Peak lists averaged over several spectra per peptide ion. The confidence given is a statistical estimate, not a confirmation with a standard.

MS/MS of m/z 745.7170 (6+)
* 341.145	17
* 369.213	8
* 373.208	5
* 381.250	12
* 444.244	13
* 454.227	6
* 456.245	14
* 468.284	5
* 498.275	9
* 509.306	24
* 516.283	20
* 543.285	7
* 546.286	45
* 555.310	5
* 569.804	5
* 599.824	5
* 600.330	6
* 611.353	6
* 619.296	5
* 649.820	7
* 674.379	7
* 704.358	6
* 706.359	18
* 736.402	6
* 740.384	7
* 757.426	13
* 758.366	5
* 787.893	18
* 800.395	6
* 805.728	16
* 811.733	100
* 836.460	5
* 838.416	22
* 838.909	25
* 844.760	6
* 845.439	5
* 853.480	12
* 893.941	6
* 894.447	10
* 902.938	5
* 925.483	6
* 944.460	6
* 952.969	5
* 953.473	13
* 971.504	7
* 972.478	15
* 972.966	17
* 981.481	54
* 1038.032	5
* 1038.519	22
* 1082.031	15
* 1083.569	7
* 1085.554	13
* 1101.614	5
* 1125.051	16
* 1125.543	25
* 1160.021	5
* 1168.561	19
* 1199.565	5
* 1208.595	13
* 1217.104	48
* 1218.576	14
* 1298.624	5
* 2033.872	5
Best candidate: TFPAVLQSSGLYSLSSVVTVPSSSLGTQTYIC[Carbamidomethyl]NVNHKPSNTK (high)
Modified residues: carbamidomethylation on C32
Calculated monoisotopic mass: 4468.2584 Da
Matched intensity: 71%
Cleavages seen: 19 of 41
Residues whose order the peaks leave open: T1-F2, P3-V5, L6-Q7, S8-L11, Y12-T19, T27-Q28, N33-V34, N35-H36, P38-K42
Peak labels:
  373.208 int SSVV
  381.250 int PAVL
  498.275 b5-H2O
  509.306 int PAVLQ
  516.283 b5
  546.286 y5
  569.804 y10 2+
  611.353 b6-H2O
  649.820 y11 2+
  674.379 y6
  704.358 y40 6+
  706.359 y12 2+
  740.384 b7-NH3
  757.426 b7
  787.893 y13 2+
  811.733 y22 3+
  838.416 y14 2+
  838.909 y14 2+ isotope
  844.760 y23 3+
  893.941 y15-NH3 2+
  894.447 y15-NH3 2+ isotope
  925.483 y8
  952.969 y16 2+
  971.504 b10-NH3
  972.478 y17-H2O 2+
  972.966 y17-NH3 2+
  981.481 y17 2+
  1038.032 y18 2+
  1083.569 b11-H2O
  1101.614 b11
  1125.051 y20 2+
  1125.543 y20 2+ isotope
  1168.561 y21 2+
  1208.595 y22-NH3 2+
  1217.104 y22 2+
  1298.624 y11

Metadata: Fragmentation type: HCD.